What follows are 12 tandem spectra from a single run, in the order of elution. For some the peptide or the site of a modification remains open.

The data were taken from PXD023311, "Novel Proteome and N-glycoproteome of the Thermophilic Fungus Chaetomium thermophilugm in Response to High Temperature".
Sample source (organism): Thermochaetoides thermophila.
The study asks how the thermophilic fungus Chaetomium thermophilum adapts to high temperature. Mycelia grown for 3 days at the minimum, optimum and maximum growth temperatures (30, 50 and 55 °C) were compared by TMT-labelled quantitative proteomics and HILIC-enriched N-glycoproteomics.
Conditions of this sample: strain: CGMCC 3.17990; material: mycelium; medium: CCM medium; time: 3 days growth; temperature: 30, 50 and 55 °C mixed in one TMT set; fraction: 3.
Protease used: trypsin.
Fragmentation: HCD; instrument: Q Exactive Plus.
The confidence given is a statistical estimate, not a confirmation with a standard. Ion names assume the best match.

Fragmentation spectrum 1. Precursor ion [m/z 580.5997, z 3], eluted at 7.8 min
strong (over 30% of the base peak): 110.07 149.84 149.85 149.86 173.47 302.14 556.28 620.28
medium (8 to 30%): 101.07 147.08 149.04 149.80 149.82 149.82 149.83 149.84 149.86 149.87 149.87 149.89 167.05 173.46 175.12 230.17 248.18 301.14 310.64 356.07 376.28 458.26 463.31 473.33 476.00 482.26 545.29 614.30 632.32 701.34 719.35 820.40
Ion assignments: [(175.12, "y1"), (620.28, "y5"), (310.64, "y5^2"), (458.26, "b2"), (545.29, "b3"), (632.32, "b4"), (719.35, "b5"), (820.40, "b6"), (556.28, "y5-64"), (614.30, "b4-18"), (701.34, "b5-18"), (230.17, "cleaved tag")]
Candidate: (tmt)-NNSSSTNN(deam)APM(ox)SNR [0.45]; alternatively (tmt)-NNSSSTN(deam)NAPM(ox)SNR [0.25]; alternatively (tmt)-NNSSSTNNAPM(ox)SNR via the M+1 peak [0.20]
A deamidated peptide is hard to tell from a heavier isotope of the unmodified one.
Precursor neutral mass: 1738.777 Da

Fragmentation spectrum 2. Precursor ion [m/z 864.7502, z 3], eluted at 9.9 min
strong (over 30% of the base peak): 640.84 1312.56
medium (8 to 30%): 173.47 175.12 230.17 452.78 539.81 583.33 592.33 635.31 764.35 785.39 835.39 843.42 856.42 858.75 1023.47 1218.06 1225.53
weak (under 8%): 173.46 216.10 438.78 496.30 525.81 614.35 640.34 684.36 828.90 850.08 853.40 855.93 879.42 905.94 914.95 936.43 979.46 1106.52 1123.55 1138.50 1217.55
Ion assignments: [(175.12, "y1"), (635.31, "y6"), (764.35, "y7"), (835.39, "y8"), (936.43, "y9"), (1023.47, "y10"), (1138.50, "y11"), (1225.53, "y12"), (1312.56, "y13"), (452.78, "b4^2"), (496.30, "b5^2"), (539.81, "b6^2"), (583.33, "b7^2"), (640.84, "b8^2"), (684.36, "b9^2"), (785.39, "b11^2"), (828.90, "b12^2"), (879.42, "b13^2"), (914.95, "b14^2"), (979.46, "b15^2"), (905.94, "b14-18^2"), (1106.52, "b18-18^2"), (858.75, "precursor-18^3"), (216.10, "QS internal"), (230.17, "cleaved tag")]
Candidate: (tmt)-TK(tmt)SESSSN(deam)SSDSTAEGQSTSR [0.99]
Formula: C95[13C]8H172N28[15N]2O47
Monoisotopic mass: 2591.2200 Da
Bond coverage: 13 of 20
Precursor neutral mass: 2591.229 Da

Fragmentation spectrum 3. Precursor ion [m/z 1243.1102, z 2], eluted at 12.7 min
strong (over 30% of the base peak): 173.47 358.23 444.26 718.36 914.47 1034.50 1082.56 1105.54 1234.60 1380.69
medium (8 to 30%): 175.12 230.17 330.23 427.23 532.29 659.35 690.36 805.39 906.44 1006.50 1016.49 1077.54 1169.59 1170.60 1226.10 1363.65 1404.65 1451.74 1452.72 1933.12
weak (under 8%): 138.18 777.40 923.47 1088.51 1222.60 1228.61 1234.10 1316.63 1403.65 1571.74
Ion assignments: [(175.12, "y1"), (444.26, "y4"), (659.35, "y6"), (914.47, "y9"), (1082.56, "y11"), (1169.59, "y12"), (1380.69, "y14"), (358.23, "b1"), (532.29, "b3"), (718.36, "b5"), (805.39, "b6"), (906.44, "b7"), (1034.50, "b8"), (1105.54, "b9"), (1316.63, "b11"), (1571.74, "b14"), (427.23, "y4-17"), (1363.65, "y14-17"), (1016.49, "b8-18"), (1088.51, "b9-17"), (330.23, "a1"), (690.36, "a5"), (777.40, "a6"), (1006.50, "a8"), (1077.54, "a9"), (1234.10, "precursor-18^2"), (1234.60, "precursor-17^2"), (230.17, "cleaved tag"), (1170.60, "y12 M+1")]
Candidate: (tmt)-QSSGESTQAPNSPAPSASQPATR [0.99]
Formula: C98[13C]4H166N31[15N]O40
Monoisotopic mass: 2484.2044 Da
Bond coverage: 13 of 22
Precursor neutral mass: 2484.206 Da

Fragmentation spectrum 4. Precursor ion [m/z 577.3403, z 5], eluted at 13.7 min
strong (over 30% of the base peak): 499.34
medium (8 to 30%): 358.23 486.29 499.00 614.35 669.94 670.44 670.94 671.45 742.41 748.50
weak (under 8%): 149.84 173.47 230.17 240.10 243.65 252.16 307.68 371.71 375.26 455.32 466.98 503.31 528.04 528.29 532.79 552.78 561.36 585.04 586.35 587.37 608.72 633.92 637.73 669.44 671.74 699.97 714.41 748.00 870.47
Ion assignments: [(587.37, "y3"), (699.97, "y6^2"), (466.98, "y6^3"), (748.50, "y7^2"), (499.34, "y7^3"), (561.36, "y9^3"), (585.04, "y10^3"), (608.72, "y11^3"), (637.73, "y12^3"), (358.23, "b1"), (486.29, "b2"), (614.35, "b3"), (742.41, "b4"), (870.47, "b5"), (586.35, "a3"), (714.41, "a4"), (455.32, "PK(tmt) internal"), (230.17, "cleaved tag")]
Candidate: (tmt)-QQQQQTSAAADPPK(tmt)K(tmt)PNK(tmt) via the M+1 peak [0.99]
Formula: C114[13C]16H217N31[15N]4O37
Monoisotopic mass: 2880.6593 Da
Bond coverage: 12 of 17
Precursor neutral mass: 2881.665 Da (M+1 peak)

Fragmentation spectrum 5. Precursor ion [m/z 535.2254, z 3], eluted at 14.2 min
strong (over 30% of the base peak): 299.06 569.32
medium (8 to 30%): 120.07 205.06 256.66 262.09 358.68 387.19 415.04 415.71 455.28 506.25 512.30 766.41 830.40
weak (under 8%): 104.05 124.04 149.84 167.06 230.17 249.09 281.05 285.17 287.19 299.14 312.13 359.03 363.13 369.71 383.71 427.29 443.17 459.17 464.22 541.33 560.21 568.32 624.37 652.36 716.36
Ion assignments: [(287.19, "b1"), (455.28, "b3"), (512.30, "b4"), (569.32, "b5"), (716.36, "b6"), (830.40, "b8"), (652.36, "b6-64"), (766.41, "b8-64"), (427.29, "a3"), (541.33, "a5"), (205.06, "GM(ox) internal"), (262.09, "GGM(ox) internal"), (104.05, "imm M"), (230.17, "cleaved tag")]
Candidate: (tmt)-GPAGGM(ox)GGMGGMGGMM via the M+3 peak [0.85]; alternatively none of these [0.15]
Formula: C59[13C]4H106N17[15N]O20S5
Monoisotopic mass: 1599.6539 Da
Bond coverage: 6 of 15
Precursor neutral mass: 1602.654 Da (M+3 peak)

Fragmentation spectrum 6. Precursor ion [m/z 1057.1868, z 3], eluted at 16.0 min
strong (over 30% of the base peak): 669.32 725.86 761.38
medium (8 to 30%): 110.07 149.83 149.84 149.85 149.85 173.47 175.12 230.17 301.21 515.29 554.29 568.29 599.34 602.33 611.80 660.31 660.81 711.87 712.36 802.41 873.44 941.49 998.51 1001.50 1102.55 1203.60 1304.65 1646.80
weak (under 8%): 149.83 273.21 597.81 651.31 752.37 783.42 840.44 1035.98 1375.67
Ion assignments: [(175.12, "y1"), (515.29, "y5"), (602.33, "y6"), (802.41, "y8"), (873.44, "y9"), (1001.50, "y10"), (1102.55, "y11"), (1203.60, "y12"), (1304.65, "y13"), (1375.67, "y14"), (1646.80, "y17"), (301.21, "b1"), (599.34, "b4"), (783.42, "b6"), (840.44, "b7"), (941.49, "b8"), (998.51, "b9"), (568.29, "b10^2"), (611.80, "b11^2"), (669.32, "b12^2"), (725.86, "b13^2"), (761.38, "b14^2"), (660.31, "b12-18^2"), (752.37, "b14-18^2"), (273.21, "a1"), (110.07, "imm H"), (230.17, "cleaved tag"), (660.81, "b12-18^2 M+1")]
Candidate: (tmt)-APSNPSGTGHSDLAPSSATTTQAAESPATAR via the M+2 peak [0.99]
Formula: C127[13C]4H212N39[15N]O51
Monoisotopic mass: 3166.5330 Da
Bond coverage: 21 of 30
Precursor neutral mass: 3168.539 Da (M+2 peak)

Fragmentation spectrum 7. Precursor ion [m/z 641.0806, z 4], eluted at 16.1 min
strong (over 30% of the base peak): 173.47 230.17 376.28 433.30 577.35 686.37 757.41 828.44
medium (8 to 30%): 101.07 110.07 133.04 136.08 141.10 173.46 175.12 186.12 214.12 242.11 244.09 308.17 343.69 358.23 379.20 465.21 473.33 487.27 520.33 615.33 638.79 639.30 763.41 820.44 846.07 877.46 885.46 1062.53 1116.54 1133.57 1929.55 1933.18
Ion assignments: [(376.28, "y1"), (433.30, "y2"), (520.33, "y3"), (577.35, "y4"), (763.41, "y6"), (820.44, "y7"), (877.46, "y8"), (1062.53, "y10"), (1133.57, "y11"), (358.23, "b1"), (487.27, "b2"), (615.33, "b3"), (686.37, "b4"), (757.41, "b5"), (828.44, "b6"), (885.46, "b7"), (1116.54, "y11-17"), (186.12, "NV-28 internal"), (214.12, "NV internal"), (244.09, "GGE internal"), (101.07, "imm Q"), (230.17, "cleaved tag")]
Candidate: (tmt)-QEQAAAGNNVNVAGQGGGEGSGK(tmt) via the M+3 peak [0.65]; alternatively (tmt)-QEQAAAGNN(deam)VNVAGQGGGEGSGK(tmt) via the M+2 peak [0.15]; alternatively (tmt)-QEQAAAGNNVN(deam)VAGQGGGEGSGK(tmt) via the M+2 peak [0.10]; alternatively (tmt)-QEQAAAGN(deam)NVNVAGQGGGEGSGK(tmt) via the M+2 peak [0.10]
A deamidated peptide is hard to tell from a heavier isotope of the unmodified one.
Precursor neutral mass: 2560.293 Da (M+3 peak)

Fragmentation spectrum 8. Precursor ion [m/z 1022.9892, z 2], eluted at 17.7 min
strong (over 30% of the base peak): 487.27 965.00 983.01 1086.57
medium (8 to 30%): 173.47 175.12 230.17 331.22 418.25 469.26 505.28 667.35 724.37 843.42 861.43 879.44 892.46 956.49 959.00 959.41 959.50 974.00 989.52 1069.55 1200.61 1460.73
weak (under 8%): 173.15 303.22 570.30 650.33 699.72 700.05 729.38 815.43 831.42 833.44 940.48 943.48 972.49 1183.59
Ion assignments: [(175.12, "y1"), (570.30, "y5"), (667.35, "y6"), (724.37, "y7"), (892.46, "y9"), (989.52, "y10"), (1086.57, "y11"), (1200.61, "y12"), (1460.73, "y14"), (331.22, "b1"), (418.25, "b2"), (959.41, "b6"), (650.33, "y6-17"), (972.49, "y10-17"), (1069.55, "y11-17"), (1183.59, "y12-17"), (487.27, "b3-98"), (861.43, "b6-98"), (303.22, "a1"), (974.00, "precursor-98^2"), (230.17, "cleaved tag")]
Candidate: (tmt)-TSS(ph)PYNPPPAGPPPSNR [0.98]
Formula: C84[13C]4H135N23[15N]O30P
Monoisotopic mass: 2043.9618 Da
Bond coverage: 11 of 16
Precursor neutral mass: 2043.964 Da

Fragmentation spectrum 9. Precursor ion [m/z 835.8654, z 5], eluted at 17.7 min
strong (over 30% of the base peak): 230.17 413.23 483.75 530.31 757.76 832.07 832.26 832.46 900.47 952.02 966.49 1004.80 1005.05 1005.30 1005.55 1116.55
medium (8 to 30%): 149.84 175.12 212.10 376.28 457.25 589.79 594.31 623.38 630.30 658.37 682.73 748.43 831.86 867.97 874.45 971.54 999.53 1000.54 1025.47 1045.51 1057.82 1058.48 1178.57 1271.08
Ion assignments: [(376.28, "y1"), (867.97, "y11^2"), (952.02, "y13^2"), (623.38, "b7^2"), (757.76, "b14^3"), (831.86, "precursor-18^5"), (832.07, "precursor-17^5"), (230.17, "cleaved tag"), (832.26, "precursor-17^5 M+1"), (832.46, "precursor-17^5 M+2")]
Candidate: (tmt)-TEVTVEK(tmt)PK(tmt)EESPEPASGSEK(tmt)EQQQQK(tmt) via the M+2 peak [0.60]; alternatively none of these [0.40]
Precursor neutral mass: 4174.291 Da (M+2 peak)

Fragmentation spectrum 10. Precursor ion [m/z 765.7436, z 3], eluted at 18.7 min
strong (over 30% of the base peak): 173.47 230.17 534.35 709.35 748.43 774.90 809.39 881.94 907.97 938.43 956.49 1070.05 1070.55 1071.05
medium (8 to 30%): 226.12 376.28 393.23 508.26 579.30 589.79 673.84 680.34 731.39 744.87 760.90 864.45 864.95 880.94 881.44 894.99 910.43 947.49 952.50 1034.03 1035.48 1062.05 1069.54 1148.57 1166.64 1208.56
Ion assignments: [(376.28, "y1"), (534.35, "y3"), (393.23, "b1"), (508.26, "b2"), (774.90, "b10^2"), (880.94, "b12^2"), (230.17, "cleaved tag"), (881.44, "b12^2 M+1")]
Candidate: (tmt)-YDSSASSTYK(tmt)PN(deam)GTK(tmt) via the M+1 peak [0.55]; alternatively none of these [0.45]
Precursor neutral mass: 2294.209 Da (M+1 peak)

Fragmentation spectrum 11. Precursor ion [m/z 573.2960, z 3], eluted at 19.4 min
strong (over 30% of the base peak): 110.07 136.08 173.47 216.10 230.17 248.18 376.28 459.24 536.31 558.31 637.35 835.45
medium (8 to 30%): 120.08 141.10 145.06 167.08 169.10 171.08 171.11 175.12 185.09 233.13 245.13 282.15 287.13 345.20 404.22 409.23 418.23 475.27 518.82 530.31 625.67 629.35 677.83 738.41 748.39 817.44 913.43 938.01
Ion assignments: [(376.28, "y1"), (536.31, "y2"), (637.35, "y3"), (738.41, "y4"), (835.45, "y5"), (418.23, "y5^2"), (145.06, "b2"), (216.10, "b3"), (287.13, "b4"), (817.44, "y5-18"), (409.23, "y5-18^2"), (282.15, "PSP internal"), (120.08, "imm F"), (230.17, "cleaved tag")]
Candidate: SGAAPAPSPFPTTC(cam)K(tmt) [0.99]
Formula: C73[13C]4H121N18[15N]O23S
Monoisotopic mass: 1716.8708 Da
Bond coverage: 8 of 14
Precursor neutral mass: 1716.866 Da

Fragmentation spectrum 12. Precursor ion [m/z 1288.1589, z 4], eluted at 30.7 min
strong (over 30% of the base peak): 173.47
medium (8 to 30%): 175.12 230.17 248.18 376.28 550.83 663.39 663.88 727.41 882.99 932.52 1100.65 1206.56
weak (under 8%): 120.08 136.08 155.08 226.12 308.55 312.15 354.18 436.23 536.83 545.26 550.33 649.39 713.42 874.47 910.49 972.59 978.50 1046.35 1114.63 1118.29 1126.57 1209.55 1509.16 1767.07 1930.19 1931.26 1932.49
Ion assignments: [(376.28, "y1"), (550.33, "y3"), (910.49, "y6"), (1126.57, "y8"), (972.59, "b4"), (1100.65, "b5"), (550.83, "b5^2"), (663.39, "b7^2"), (727.41, "b8^2"), (882.99, "b11^2"), (932.52, "b12^2"), (874.47, "b11-17^2"), (312.15, "PVD internal"), (354.18, "QQP internal"), (230.17, "cleaved tag"), (663.88, "b7^2 M+1")]
Candidate: (tmt)-K(tmt)EQQQPQQPVDVPGLLPSSHWASIPVENEDDDTDSLC(cam)SSK(tmt) via the M+1 peak [0.80]; alternatively (tmt)-K(tmt)EQQQPQQPVDVPGLLPSSHWASIPVEN(deam)EDDDTDSLC(cam)SSK(tmt) [0.10]
A deamidated peptide is hard to tell from a heavier isotope of the unmodified one.
Precursor neutral mass: 5148.606 Da (M+1 peak)